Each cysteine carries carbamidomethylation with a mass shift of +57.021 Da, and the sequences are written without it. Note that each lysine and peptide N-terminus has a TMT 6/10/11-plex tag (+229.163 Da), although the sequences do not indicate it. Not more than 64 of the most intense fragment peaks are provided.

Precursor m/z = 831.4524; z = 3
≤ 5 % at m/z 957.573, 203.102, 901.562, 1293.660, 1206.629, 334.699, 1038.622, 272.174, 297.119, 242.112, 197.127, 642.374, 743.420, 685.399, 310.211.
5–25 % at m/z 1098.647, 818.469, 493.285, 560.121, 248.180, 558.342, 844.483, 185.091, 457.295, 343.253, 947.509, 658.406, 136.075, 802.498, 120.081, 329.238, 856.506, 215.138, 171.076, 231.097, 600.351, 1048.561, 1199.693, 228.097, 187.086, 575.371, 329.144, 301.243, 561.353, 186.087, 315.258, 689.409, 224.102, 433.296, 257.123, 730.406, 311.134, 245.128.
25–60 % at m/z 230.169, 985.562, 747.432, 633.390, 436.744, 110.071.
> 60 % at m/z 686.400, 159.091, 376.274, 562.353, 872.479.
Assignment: INTQWLLTSGTTEANAWK (confidence 0.99)
Formula: C107[13C]8H180N26[15N]2O33; Precursor mass error: -4.9 ppm; Bonds covered: 16 of 17; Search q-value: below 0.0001; Organism: Streptomyces avidinii; Order not fixed by the main ion series: G10-T11
Fragment matches:
- y1, 376.274
- y2, 562.353
- y3, 633.390
- y4, 747.432
- y5, 818.469
- y6, 947.509
- y7, 1048.561
- y9, 1206.629
- y10, 1293.660
- b1, 343.253
- b2, 457.295
- b3, 558.342
- b4, 686.400
- b5, 872.479
- b6, 985.562
- b7, 1098.647
- b8, 1199.693
- y4-17, 730.406
- a1, 315.258
- a4, 658.406
- a5, 844.483
- a6, 957.573
- int. TT-18, 185.091
- int. AN, 186.087
- int. LT-18, 197.127
- int. TT, 203.102
- int. LT, 215.138
- int. TE, 231.097
- int. ANA, 257.123
- imm. W, 159.091
- whole tag, 230.169

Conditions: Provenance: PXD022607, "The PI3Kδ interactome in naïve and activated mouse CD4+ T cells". Biological source: Mus musculus. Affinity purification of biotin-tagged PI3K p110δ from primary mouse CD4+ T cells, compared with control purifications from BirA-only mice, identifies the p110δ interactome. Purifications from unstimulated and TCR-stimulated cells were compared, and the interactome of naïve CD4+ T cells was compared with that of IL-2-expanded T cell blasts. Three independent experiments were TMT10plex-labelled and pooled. Recorded for this sample: material: CD4+ T cell blasts; extract: streptavidin affinity purification; mixed: p110δ-AviTag vs control pull-down, unstimulated vs TCR-stimulated. Protease used: trypsin. Instrument and fragmentation method: Q Exactive Plus, HCD.